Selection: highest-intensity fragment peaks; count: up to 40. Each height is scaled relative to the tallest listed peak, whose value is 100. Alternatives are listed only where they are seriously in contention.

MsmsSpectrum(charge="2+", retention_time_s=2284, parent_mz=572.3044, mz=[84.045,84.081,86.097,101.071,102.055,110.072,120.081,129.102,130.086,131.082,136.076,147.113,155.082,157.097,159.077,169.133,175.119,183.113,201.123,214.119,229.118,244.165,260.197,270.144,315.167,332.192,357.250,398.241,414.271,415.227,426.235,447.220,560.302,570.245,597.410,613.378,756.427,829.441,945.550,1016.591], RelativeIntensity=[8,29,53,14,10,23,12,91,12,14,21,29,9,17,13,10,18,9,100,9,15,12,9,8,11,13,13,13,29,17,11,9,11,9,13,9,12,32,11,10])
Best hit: GVGTPGSGVGDLK
Match confidence: strong, 90%
Modified residues: none | Theoretical neutral mass: 1142.5932 Da | Intensity explained: 40% | Bonds covered: 5 of 12 | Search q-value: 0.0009 | From protein: Histone deacetylase interacting domain-containing protein (Esi_0042_0060, D7G0X2) | Organism: Ectocarpus siliculosus | Precursor neutral mass: 1142.594 Da | Order not shown by the fragments: G1-V2, P5-D11
Peak labels: immonium K-NH3 at 84.08, immonium L/I at 86.10, a2 at 129.10, y1-NH3 at 130.09, y1 at 147.11, b2 at 157.10, b3 at 214.12, y2 at 260.20, b4 at 315.17, y9^2+ at 415.23, y9 at 829.44
Likely co-fragmented peptide: DLSSEHGAC[Carbamidomethyl]PVIDGQK (3+), giving b2 at 229.12, y3 at 332.19, y4 at 447.22, y5 at 560.30, y7 at 756.43

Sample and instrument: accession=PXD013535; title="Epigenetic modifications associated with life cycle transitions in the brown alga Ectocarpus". The biological material was derived from Ectocarpus siliculosus. The sample: strain: Ec32; material: histones from isolated nuclei; extract: acid-extracted histones, SDS-PAGE gel band, protease digest. The digest was prepared with trypsin. Which instrument and fragmentation? Q Exactive HF-X and HCD.